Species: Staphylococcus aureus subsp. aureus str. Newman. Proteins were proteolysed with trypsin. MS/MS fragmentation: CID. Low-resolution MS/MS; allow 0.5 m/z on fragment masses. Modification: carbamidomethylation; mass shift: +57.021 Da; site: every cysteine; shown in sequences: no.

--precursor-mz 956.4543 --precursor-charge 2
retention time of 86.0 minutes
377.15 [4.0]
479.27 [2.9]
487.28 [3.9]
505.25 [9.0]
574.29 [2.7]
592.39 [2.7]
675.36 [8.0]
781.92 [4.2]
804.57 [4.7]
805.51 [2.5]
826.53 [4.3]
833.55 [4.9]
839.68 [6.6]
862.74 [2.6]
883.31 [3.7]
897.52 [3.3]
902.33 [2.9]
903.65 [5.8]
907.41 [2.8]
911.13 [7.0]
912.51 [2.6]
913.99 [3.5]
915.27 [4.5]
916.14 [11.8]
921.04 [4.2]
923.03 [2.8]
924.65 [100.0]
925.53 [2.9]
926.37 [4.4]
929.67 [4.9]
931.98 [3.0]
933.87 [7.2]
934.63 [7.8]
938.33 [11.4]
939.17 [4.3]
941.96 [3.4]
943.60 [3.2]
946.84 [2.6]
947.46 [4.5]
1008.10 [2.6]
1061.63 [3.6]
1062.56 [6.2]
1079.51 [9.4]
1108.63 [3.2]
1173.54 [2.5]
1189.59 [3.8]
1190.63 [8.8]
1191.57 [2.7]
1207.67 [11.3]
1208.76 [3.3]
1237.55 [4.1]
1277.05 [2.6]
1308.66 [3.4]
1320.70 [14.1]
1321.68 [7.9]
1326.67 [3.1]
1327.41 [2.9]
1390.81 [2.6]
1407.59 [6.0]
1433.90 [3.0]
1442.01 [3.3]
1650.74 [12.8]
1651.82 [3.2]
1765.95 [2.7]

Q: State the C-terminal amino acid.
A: K (lysine).

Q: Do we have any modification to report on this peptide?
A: Yes; oxidation on M1.

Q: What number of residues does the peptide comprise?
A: 16 residues long.

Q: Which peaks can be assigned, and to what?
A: 377.15 [y3], 505.25 [y4], 675.36 [y6], 1079.51 [y9], 1207.67 [y10], 1320.70 [y11], 1433.90 [y12], 781.92 [y13²⁺], 479.27 [b4], 1108.63 [b9], 1237.55 [b10], 1308.66 [b11], 1407.59 [b12], 1650.74 [b14], 487.28 [y4-H2O], 1062.56 [y9-NH3], 1189.59 [y10-H2O], 1190.63 [y10-NH3], 574.29 [b5-H2O], 947.46 [parent-H2O²⁺], 1191.57 [y10-NH3 iso1], 1208.76 [y10 iso1], 1321.68 [y11 iso1], 1651.82 [b14 iso1]

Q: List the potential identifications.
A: {"M(ox)SDEILQQFEAVKDDK": "99%"}

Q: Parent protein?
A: 5-methyltetrahydrofolate-homocysteine methyltransferase (metH, A0A0H3KAS5), residues 543 to 558.